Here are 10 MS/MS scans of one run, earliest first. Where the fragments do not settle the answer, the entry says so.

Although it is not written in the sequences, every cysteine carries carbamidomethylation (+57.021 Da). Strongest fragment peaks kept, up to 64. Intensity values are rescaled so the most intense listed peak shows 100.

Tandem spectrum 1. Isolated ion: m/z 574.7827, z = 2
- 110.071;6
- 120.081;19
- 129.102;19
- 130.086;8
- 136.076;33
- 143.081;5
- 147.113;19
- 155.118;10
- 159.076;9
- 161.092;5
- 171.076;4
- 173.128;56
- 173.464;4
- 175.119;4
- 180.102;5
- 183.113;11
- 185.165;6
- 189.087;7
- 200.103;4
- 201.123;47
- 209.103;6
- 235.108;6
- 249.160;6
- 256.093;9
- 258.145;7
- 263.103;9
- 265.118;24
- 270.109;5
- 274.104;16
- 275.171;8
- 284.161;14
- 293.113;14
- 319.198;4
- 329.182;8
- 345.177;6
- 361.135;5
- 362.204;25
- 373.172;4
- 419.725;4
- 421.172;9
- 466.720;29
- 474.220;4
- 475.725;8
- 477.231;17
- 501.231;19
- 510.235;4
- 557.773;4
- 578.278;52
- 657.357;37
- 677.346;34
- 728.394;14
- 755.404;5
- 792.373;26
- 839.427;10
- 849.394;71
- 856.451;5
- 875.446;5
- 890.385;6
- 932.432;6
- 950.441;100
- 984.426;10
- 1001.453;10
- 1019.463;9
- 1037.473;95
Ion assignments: 147.113 [y1 +K] | 319.198 [y3 +TA] | 755.404 [y7] | 263.103 [b2 +FD] | 129.102 [y1-H2O] | 130.086 [y1-NH3] | 201.123 [y2-NH3] | 235.108 [a2] | 110.071 [imm. H] | 120.081 [imm. F]
Likeliest peptide: FDEGEHITAK selected as M+2
Est. probability: 35%
Could also be: KESSSPEQQK selected as M+1 (20%)
The evidence is split between these peptides.

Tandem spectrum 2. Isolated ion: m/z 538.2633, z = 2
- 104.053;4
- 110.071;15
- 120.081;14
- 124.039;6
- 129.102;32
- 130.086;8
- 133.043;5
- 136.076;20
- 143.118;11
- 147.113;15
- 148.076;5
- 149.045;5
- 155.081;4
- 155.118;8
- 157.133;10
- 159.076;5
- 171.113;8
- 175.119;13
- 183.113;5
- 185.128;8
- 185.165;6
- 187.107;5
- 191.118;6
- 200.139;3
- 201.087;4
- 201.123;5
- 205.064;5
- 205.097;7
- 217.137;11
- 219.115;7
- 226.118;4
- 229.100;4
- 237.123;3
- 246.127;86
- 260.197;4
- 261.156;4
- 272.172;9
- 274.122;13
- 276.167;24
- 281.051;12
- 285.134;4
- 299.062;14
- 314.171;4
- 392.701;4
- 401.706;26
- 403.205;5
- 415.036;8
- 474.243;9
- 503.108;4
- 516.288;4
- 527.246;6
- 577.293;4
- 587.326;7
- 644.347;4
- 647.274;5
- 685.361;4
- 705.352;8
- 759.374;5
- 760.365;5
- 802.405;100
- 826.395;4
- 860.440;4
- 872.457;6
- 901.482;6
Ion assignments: 175.119 [y1 +R] | 276.167 [y2 +T] | 705.352 [y7] | 802.405 [y8 +P] | 401.706 [y8++] | 274.122 [b2 +CI] | 392.701 [y8-H2O++] | 133.043 [a1] | 246.127 [a2] | 143.118 [int(VA-CO)] | 155.081 [int(PG)] | 171.113 [int(VA)] | 187.107 [int(SV)] | 527.246 [int(PGSVAD)]
Likeliest peptide: CIPGSVADTR
Est. probability: 45%

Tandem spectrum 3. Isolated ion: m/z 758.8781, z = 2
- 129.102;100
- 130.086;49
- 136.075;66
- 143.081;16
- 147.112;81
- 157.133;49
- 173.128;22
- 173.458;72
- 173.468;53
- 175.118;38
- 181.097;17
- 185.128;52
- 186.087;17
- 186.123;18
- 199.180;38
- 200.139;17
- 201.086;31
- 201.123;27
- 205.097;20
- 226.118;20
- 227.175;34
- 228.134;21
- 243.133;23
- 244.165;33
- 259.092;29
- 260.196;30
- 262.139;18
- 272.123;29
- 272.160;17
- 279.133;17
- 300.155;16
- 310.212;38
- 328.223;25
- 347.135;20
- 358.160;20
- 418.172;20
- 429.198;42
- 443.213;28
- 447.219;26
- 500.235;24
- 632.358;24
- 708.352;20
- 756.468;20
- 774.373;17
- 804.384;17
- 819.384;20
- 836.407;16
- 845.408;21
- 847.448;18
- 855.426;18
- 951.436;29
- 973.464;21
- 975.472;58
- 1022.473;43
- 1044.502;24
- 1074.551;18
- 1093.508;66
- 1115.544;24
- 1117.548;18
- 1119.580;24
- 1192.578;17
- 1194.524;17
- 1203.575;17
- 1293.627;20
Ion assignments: 147.112 [y1 +K] | 262.139 [y2 +D] | 447.219 [y4 +AN] | 975.472 [y9] | 1203.575 [y11 +EV] | 185.128 [b2 +AL] | 443.213 [b4 +EE] | 129.102 [y1-H2O] | 130.086 [y1-NH3] | 157.133 [a2] | 358.160 [int(EEV)]
Likeliest peptide: ALEEVGD(me)KVDANDK
Est. probability: 40%
Could also be: ALEEVGDKVD(me)ANDK (40%)
Same sequence; the site is what is uncertain.

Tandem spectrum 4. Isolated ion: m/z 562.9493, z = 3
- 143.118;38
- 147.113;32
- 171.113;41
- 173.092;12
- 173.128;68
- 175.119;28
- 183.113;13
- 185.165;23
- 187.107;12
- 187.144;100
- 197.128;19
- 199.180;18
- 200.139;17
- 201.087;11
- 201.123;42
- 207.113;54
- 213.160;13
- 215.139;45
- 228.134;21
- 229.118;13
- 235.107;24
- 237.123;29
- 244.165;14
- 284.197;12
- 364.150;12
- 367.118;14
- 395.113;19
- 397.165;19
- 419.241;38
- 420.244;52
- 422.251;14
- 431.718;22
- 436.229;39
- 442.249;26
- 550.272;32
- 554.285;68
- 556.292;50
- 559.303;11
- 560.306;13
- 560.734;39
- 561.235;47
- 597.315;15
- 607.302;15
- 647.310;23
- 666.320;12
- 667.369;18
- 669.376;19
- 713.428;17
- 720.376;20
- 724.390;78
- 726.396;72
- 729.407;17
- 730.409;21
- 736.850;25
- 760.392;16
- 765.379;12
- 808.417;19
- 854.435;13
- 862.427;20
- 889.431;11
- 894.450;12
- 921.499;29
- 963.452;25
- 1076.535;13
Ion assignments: 147.113 [y1 +K] | 963.452 [y10] | 1076.535 [y11 +L] | 607.302 [y12++ +H] | 736.850 [y14++ +VC] | 215.139 [b2 +TI] | 197.128 [b2-H2O] | 187.144 [a2] | 397.165 [int(VCH)]
Likeliest peptide: TIVCHLGN(deam)GASVCAVK
Est. probability: 50%

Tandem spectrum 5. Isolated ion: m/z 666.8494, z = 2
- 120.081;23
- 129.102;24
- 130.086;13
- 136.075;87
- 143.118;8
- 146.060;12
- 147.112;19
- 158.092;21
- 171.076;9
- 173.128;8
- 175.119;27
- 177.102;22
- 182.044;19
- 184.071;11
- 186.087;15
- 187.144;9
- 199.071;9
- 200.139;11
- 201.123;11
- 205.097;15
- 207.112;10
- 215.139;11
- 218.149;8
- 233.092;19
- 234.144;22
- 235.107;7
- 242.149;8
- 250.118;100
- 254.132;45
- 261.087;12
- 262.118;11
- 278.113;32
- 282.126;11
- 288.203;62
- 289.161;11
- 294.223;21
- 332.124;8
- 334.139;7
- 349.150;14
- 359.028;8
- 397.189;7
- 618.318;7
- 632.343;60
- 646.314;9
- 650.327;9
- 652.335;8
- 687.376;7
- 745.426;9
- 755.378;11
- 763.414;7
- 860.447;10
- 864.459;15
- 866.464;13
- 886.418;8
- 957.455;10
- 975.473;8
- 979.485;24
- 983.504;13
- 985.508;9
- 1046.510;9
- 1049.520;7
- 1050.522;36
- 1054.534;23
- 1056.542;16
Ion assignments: 147.112 [y1 +K] | 218.149 [y2 +A] | 632.343 [y6] | 745.426 [y7 +I] | 186.087 [b2 +NA] | 129.102 [y1-H2O] | 130.086 [y1-NH3] | 200.139 [y2-H2O] | 201.123 [y2-NH3] | 158.092 [a2]
Likeliest peptide: NANGDLIPMSVAK selected as M+3
Est. probability: 85%

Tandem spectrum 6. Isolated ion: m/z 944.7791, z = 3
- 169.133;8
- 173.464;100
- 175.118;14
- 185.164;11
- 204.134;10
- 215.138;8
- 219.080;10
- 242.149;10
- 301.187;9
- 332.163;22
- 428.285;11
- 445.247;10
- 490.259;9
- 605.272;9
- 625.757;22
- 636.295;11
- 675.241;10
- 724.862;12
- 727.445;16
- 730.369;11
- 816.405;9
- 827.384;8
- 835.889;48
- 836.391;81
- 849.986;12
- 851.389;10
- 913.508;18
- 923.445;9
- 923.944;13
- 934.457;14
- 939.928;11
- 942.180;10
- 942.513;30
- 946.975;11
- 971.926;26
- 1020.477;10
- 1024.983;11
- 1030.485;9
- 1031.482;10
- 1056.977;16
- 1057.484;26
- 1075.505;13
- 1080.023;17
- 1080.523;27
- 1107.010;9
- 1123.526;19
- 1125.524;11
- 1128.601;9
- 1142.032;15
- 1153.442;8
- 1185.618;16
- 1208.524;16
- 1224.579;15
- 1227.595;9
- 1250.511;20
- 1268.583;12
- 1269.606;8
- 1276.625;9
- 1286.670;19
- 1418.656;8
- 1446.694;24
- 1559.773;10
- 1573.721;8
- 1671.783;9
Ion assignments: 175.118 [y1 +R] | 1227.595 [y12] | 971.926 [y19++] | 1056.977 [y21++ +GL] | 1142.032 [y23++ +AV] | 1057.484 [b22++] | 1123.526 [y11-NH3] | 939.928 [y19-CH4SO++] | 1024.983 [y21-CH4SO++] | 1269.606 [b14-NH3]
Likeliest peptide: GYASGLAVGLPDGQM(ox)GNSEVGHLNMGAGR selected as M+1
Est. probability: 80%

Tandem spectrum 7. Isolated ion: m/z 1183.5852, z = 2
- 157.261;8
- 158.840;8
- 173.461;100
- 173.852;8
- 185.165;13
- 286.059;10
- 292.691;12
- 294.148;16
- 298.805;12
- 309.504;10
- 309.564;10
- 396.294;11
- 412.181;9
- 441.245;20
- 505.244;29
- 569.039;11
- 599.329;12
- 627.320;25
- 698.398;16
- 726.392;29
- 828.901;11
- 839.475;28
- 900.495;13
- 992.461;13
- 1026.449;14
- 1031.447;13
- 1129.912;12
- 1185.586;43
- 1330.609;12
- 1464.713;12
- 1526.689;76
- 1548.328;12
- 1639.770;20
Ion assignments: 1526.689 [y13] | 1639.770 [y14 +L] | 627.320 [b6] | 726.392 [b7 +V] | 839.475 [b8 +L] | 599.329 [a6] | 698.398 [a7]
Likeliest peptide: LYGGVHVLPPYQQASGSDWYK selected as M+1
Est. probability: 60%

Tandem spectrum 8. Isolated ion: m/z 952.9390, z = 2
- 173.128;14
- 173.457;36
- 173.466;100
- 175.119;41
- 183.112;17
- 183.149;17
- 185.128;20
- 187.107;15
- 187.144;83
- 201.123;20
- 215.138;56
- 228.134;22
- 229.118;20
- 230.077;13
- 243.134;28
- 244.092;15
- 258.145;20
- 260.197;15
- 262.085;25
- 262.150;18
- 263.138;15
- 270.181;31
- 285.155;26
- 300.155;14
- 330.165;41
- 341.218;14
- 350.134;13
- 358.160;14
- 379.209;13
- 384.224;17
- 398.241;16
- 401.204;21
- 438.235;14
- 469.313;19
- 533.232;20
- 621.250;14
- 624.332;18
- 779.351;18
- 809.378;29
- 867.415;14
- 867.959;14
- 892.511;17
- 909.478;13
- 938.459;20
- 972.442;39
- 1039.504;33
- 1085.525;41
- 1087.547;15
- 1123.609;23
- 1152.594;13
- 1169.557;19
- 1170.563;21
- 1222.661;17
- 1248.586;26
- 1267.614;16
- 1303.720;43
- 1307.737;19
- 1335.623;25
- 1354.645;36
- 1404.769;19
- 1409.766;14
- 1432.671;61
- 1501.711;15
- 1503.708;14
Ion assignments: 175.119 [y1 +R] | 533.232 [y5] | 809.378 [y7 +YL] | 972.442 [y8 +Y] | 1085.525 [y9 +L] | 1248.586 [y10 +Y] | 1335.623 [y11 +S] | 1432.671 [y12 +P] | 243.134 [b2 +LE] | 358.160 [b3 +D] | 215.138 [a2] | 330.165 [a3] | 244.092 [int(GEG)] | 300.155 [int(LGE)]
Likeliest peptide: LEDNPSYLYYLGEGDR selected as M+1
Est. probability: 98%

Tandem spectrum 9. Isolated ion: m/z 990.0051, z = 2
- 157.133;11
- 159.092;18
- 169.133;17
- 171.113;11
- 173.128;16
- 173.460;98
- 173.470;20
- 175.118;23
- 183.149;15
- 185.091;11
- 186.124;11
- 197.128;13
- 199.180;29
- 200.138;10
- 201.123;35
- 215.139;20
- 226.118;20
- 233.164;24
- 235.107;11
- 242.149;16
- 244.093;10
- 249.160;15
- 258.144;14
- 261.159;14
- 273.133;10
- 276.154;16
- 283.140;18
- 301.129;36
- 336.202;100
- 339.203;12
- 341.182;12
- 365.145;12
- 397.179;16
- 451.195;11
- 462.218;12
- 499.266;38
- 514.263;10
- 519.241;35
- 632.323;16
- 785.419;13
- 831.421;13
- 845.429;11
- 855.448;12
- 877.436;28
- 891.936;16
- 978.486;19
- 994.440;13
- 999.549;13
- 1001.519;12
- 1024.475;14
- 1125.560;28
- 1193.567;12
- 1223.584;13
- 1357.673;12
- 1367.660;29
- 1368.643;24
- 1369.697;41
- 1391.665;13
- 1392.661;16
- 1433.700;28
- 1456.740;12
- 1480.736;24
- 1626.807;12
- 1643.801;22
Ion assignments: no assignments
Likeliest peptide: unidentified

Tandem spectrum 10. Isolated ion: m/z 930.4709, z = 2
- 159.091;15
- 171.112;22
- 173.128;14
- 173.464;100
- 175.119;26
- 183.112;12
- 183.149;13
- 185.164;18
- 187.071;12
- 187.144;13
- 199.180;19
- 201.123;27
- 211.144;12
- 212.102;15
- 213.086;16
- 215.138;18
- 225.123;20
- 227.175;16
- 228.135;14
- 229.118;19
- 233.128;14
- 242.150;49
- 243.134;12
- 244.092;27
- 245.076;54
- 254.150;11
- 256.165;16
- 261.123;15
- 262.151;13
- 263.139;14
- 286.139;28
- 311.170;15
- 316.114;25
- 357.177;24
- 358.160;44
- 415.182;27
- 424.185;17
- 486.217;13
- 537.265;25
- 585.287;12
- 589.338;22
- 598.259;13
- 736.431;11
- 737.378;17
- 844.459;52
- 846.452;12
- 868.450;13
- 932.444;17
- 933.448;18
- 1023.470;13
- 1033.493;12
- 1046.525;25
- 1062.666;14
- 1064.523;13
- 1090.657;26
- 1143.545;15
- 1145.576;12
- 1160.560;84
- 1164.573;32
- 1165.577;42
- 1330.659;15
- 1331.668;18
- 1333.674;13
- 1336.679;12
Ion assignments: 537.265 [y4] | 737.378 [y6 +SI] | 1160.560 [y9 +PYY] | 1330.659 [y11 +GI] | 171.112 [b2 +VA] | 286.139 [b3 +D] | 415.182 [b4 +E] | 585.287 [b6 +IG] | 1331.668 [y11 iso1]
Likeliest peptide: VADEIGIPYYSINFEK selected as M+2
Est. probability: 99%

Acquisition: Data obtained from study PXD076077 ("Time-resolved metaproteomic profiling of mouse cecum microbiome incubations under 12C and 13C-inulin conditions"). Mouse cecal microbial communities were incubated anaerobically in diluted medium with inulin, either unlabeled or uniformly 13C-labeled, to trace substrate assimilation into proteins by proteomic stable isotope probing. Samples were taken over a 24-hour time course (0–24 h) with biological replicates and analysed by label-free metaproteomics. Cecal microbial cells incubated anaerobically at 37 °C in 10-fold diluted Gifu medium with 4 g/l inulin or U-13C-inulin; proteins trypsin-digested; label-free DDA LC-MS/MS on Orbitrap Fusion. Digestion was done with trypsin. Spectra were acquired by HCD fragmentation; the instrument was Orbitrap Fusion.